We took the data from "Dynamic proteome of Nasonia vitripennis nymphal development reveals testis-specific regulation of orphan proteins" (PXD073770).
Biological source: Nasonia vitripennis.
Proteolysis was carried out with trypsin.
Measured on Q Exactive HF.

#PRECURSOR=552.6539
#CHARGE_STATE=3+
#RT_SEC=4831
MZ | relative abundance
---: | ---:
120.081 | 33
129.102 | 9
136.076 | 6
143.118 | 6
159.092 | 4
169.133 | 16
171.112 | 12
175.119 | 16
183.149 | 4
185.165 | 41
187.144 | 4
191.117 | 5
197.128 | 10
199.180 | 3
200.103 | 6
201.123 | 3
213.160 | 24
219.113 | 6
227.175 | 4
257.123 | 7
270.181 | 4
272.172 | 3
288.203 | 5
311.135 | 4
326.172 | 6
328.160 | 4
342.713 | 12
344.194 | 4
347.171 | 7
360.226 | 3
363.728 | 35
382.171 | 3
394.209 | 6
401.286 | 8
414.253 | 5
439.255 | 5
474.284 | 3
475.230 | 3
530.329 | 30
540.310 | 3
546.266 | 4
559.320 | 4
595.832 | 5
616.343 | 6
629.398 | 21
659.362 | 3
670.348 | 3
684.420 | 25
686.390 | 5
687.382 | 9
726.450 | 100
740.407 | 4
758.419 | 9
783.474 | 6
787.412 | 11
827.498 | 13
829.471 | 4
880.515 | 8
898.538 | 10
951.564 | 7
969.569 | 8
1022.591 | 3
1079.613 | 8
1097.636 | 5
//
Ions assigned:
m/z 120.081: imm. F
m/z 169.133: int(PV-CO)
m/z 175.119: y1
m/z 185.165: a2
m/z 191.117: int(FA-CO)
m/z 197.128: int(PV)
m/z 199.180: int(LL-CO)
m/z 200.103: int(AQ)
m/z 213.160: b2
m/z 219.113: int(FA)
m/z 227.175: int(LL)
m/z 257.123: int(AQG)
m/z 288.203: y2
m/z 326.172: int(PVE)
m/z 328.160: int(AQGA)
m/z 347.171: int(FAQ)
m/z 360.226: b3
m/z 363.728: y6++
m/z 401.286: y3
m/z 414.253: y7++
m/z 439.255: int(PVEL)
m/z 530.329: y4
m/z 540.310: y11-H2O++
m/z 559.320: b5
m/z 616.343: b6
m/z 629.398: y5
m/z 670.348: b7-NH3
m/z 687.382: b7
m/z 726.450: y6
m/z 740.407: b8-H2O
m/z 758.419: b8
m/z 827.498: y7
m/z 898.538: y8
m/z 951.564: y9-H2O
m/z 969.569: y9
m/z 1022.591: y10-H2O
m/z 1079.613: y11-H2O
m/z 1097.636: y11
Candidates:
- LVFAQGAAATPVELLR [99%]
Mods: none | Chemical formula: C76H126N20O21 | Calculated monoisotopic mass: 1654.9406 Da | Precursor error: -0.5 ppm | Share of listed intensity explained: 75% | Bond coverage: 13 of 15 | Source protein: Acetyl-CoA hydrolase (A0A7M7QU47) | Residues: 65-80 | Protein's organism: Nasonia vitripennis